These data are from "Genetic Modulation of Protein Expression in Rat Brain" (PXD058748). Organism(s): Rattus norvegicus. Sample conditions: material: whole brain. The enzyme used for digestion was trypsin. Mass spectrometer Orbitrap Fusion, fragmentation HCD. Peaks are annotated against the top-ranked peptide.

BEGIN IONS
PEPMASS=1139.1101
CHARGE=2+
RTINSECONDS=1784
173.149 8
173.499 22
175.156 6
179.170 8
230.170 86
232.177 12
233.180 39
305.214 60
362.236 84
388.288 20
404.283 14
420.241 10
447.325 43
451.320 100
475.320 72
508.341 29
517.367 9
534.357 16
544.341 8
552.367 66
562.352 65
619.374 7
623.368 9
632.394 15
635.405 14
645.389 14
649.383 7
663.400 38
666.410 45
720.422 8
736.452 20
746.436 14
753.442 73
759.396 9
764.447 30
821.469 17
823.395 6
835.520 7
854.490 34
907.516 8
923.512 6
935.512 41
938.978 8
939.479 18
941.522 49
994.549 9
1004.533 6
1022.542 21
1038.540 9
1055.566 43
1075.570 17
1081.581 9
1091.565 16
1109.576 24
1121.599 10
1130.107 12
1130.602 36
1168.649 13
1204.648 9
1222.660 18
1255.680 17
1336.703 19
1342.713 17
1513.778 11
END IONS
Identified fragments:
* 305.214 = whole tag
* 362.236 = b1
* 447.325 = a2
* 451.320 = y1
* 475.320 = b2
* 534.357 = a3
* 544.341 = b3-H2O
* 552.367 = y2
* 562.352 = b3
* 635.405 = a4
* 645.389 = b4-H2O
* 649.383 = y3-NH3
* 663.400 = b4
* 666.410 = y3
* 736.452 = a5
* 746.436 = b5-H2O
* 753.442 = y4
* 764.447 = b5
* 821.469 = b6
* 854.490 = y5
* 907.516 = a7
* 923.512 = y6-H2O
* 935.512 = b7
* 941.522 = y6
* 994.549 = a8
* 1004.533 = b8-H2O
* 1022.542 = b8
* 1038.540 = y7-NH3
* 1055.566 = y7
* 1081.581 = a9
* 1091.565 = b9-H2O
* 1109.576 = b9
* 1130.107 = prec-H2O(2+)
* 1130.602 = prec-NH3(2+)
* 1168.649 = y8
* 1204.648 = b10-H2O
* 1222.660 = b10
* 1255.680 = y9
* 1336.703 = b11
* 1342.713 = y10
* 1513.778 = y12
Candidates:
- [+304.2071]-GLSTTGNSSLNSTSNTK[+304.2071] (99%)
Modifications: a TMTpro tag on the N-terminus and a TMTpro tag on K17
Chemical formula: C81[13C]14H163N23[15N]4O36
Calculated monoisotopic mass: 2276.2105 Da
Mass error: -2.1 ppm
Bonds covered: 16 of 16
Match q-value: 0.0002
Protein's organism: Rattus norvegicus